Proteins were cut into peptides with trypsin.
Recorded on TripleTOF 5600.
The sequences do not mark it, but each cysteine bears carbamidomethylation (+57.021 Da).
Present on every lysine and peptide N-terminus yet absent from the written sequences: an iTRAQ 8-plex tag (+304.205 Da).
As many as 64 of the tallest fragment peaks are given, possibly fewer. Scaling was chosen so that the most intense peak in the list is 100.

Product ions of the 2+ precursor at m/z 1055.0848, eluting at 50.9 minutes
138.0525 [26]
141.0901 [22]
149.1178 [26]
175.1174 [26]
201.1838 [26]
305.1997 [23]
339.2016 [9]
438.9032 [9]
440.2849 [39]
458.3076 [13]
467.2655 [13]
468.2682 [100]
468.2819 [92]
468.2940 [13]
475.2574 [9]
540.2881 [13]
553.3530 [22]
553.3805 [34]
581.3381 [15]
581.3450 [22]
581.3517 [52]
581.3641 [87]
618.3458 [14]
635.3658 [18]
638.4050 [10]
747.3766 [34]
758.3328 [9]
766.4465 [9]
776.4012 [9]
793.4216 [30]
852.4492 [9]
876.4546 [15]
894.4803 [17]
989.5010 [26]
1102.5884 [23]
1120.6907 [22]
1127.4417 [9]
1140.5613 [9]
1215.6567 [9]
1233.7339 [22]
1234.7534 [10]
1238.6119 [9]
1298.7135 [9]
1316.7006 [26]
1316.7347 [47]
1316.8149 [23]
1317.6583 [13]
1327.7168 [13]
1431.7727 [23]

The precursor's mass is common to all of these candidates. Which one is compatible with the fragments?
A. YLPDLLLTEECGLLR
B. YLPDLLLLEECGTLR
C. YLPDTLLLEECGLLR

YLPDTLLLEECGLLR (C).

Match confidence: almost certain, 99%
Peak assignments: y1 = 175.1174; y4 = 458.3076; y5 = 618.3458; y6 = 747.3766; y8 = 989.5010; y9 = 1102.5884; y10 = 1215.6567; y11 = 1316.7347; y12 = 1431.7727; b1 = 468.2819; b2 = 581.3641; b5 = 894.4803; b8 = 1233.7339; y11-H2O = 1298.7135; a1 = 440.2849